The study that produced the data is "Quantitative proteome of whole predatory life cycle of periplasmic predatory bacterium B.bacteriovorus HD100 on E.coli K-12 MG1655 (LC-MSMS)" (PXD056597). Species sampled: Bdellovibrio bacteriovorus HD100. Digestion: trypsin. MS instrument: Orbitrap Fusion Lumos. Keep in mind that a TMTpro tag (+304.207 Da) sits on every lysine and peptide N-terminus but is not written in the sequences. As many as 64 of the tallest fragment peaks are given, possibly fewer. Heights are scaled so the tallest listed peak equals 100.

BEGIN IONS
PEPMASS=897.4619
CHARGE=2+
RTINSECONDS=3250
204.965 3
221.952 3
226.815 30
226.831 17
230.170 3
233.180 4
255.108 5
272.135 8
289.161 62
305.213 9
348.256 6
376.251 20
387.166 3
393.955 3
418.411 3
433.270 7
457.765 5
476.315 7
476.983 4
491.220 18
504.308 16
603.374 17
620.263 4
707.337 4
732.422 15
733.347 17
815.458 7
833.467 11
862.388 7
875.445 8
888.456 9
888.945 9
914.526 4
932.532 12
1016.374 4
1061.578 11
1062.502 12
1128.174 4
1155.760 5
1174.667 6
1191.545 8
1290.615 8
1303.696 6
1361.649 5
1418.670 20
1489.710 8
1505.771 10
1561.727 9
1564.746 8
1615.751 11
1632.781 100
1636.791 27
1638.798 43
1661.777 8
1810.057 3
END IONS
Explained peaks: 289.161 y2 +NR, 491.220 y4 +SD, 620.263 y5 +E, 733.347 y6 +L, 862.388 y7 +E, 1062.502 y9 +TV, 1191.545 y10 +E, 1290.615 y11 +V, 1361.649 y12 +A, 1418.670 y13 +G, 376.251 b1 +A, 433.270 b2 +G, 504.308 b3 +A, 603.374 b4 +V, 732.422 b5 +E, 833.467 b6 +T, 932.532 b7 +V, 1061.578 b8 +E, 1174.667 b9 +L, 1303.696 b10 +E, 1505.771 b12 +SD, 272.135 y2-NH3, 387.166 y3-NH3, 815.458 b6-H2O, 914.526 b7-H2O, 348.256 a1, 476.315 a3, 888.456 precursor-H2O²⁺, 888.945 precursor-NH3²⁺, 305.213 cleaved tag
Leading candidate: AGAVETVELESDNR (confidence 99%)
PTMs: only the fixed ones | Precursor mass error: -2.0 ppm | Protein: ABC-type multidrug transport system substrate-binding protein (Bd1770, Q6MM72) | Protein's organism: Bdellovibrio bacteriovorus | Observed mass: 1792.909 Da | Order taken from the database: S11-D12, N13-R14